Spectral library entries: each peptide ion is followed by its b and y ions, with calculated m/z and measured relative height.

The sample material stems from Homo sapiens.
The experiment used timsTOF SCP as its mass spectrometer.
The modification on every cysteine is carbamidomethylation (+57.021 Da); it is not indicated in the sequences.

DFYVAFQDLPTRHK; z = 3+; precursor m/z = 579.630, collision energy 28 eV
m_z = 263.103, intensity = 230, ion = b2
m_z = 284.172, intensity = 400, ion = y2
m_z = 440.273, intensity = 599, ion = y3
m_z = 497.775, intensity = 738, ion = y8^2+
m_z = 525.234, intensity = 420, ion = b4
m_z = 571.309, intensity = 518, ion = y9^2+
m_z = 606.828, intensity = 999, ion = y10^2+
m_z = 638.373, intensity = 748, ion = y5
m_z = 656.362, intensity = 825, ion = y11^2+
m_z = 737.894, intensity = 645, ion = y12^2+
m_z = 751.457, intensity = 215, ion = y6
m_z = 811.428, intensity = 594, ion = y13^2+
m_z = 994.543, intensity = 512, ion = y8
m_z = 1212.648, intensity = 225, ion = y10

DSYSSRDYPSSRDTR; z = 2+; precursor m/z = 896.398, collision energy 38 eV
m_z = 391.194, intensity = 999, ion = y3
m_z = 811.322, intensity = 646, ion = b7
m_z = 818.411, intensity = 735, ion = y7
m_z = 981.475, intensity = 480, ion = y8
m_z = 1096.502, intensity = 696, ion = y9

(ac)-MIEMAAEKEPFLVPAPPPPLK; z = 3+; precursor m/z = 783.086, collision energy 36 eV
m_z = 324.708, intensity = 999, ion = y6^2+
m_z = 357.250, intensity = 631, ion = y3
m_z = 408.753, intensity = 835, ion = y8^2+
m_z = 416.185, intensity = 703, ion = b3
m_z = 454.302, intensity = 900, ion = y4
m_z = 547.225, intensity = 309, ion = b4
m_z = 551.355, intensity = 743, ion = y5
m_z = 586.770, intensity = 342, ion = b10^2+
m_z = 618.263, intensity = 585, ion = b5
m_z = 648.408, intensity = 526, ion = y6
m_z = 660.304, intensity = 585, ion = b11^2+
m_z = 716.846, intensity = 841, ion = b12^2+
m_z = 719.445, intensity = 335, ion = y7
m_z = 816.498, intensity = 592, ion = y8
m_z = 818.342, intensity = 368, ion = b7
m_z = 829.979, intensity = 730, ion = y15^2+
m_z = 901.017, intensity = 250, ion = y17^2+
m_z = 946.437, intensity = 302, ion = b8
m_z = 1028.650, intensity = 164, ion = y10
m_z = 1075.480, intensity = 657, ion = b9
m_z = 1319.601, intensity = 329, ion = b11
m_z = 1432.685, intensity = 802, ion = b12

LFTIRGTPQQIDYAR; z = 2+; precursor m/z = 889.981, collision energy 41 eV
m_z = 409.219, intensity = 942, ion = y3
m_z = 524.246, intensity = 812, ion = y4
m_z = 631.393, intensity = 779, ion = b5
m_z = 637.330, intensity = 552, ion = y5
m_z = 789.462, intensity = 276, ion = b7
m_z = 990.500, intensity = 999, ion = y8

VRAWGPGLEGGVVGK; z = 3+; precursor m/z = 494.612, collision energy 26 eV
m_z = 303.203, intensity = 389, ion = y3
m_z = 327.214, intensity = 382, ion = b3
m_z = 334.187, intensity = 334, ion = b6^2+
m_z = 362.698, intensity = 713, ion = b7^2+
m_z = 402.271, intensity = 231, ion = y4
m_z = 419.240, intensity = 624, ion = b8^2+
m_z = 456.761, intensity = 452, ion = y10^2+
m_z = 459.293, intensity = 371, ion = y5
m_z = 483.761, intensity = 437, ion = b9^2+
m_z = 485.272, intensity = 422, ion = y11^2+
m_z = 513.293, intensity = 250, ion = b4
m_z = 516.314, intensity = 569, ion = y6
m_z = 570.315, intensity = 753, ion = b5
m_z = 645.357, intensity = 760, ion = y7
m_z = 668.362, intensity = 253, ion = b14^2+
m_z = 724.389, intensity = 999, ion = b7
m_z = 758.441, intensity = 360, ion = y8
m_z = 815.462, intensity = 217, ion = y9
m_z = 837.473, intensity = 389, ion = b8
m_z = 966.516, intensity = 125, ion = b9

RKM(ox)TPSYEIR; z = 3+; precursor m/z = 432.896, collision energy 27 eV
m_z = 267.147, intensity = 838, ion = b4^2+
m_z = 288.203, intensity = 821, ion = y2
m_z = 290.658, intensity = 597, ion = y4^2+
m_z = 315.673, intensity = 752, ion = b5^2+
m_z = 382.701, intensity = 700, ion = y6^2+
m_z = 417.246, intensity = 310, ion = y3
m_z = 433.224, intensity = 718, ion = y7^2+
m_z = 533.286, intensity = 517, ion = b4
m_z = 580.309, intensity = 591, ion = y4
m_z = 667.341, intensity = 999, ion = y5
m_z = 764.394, intensity = 620, ion = y6
m_z = 865.441, intensity = 500, ion = y7
m_z = 1009.477, intensity = 454, ion = b8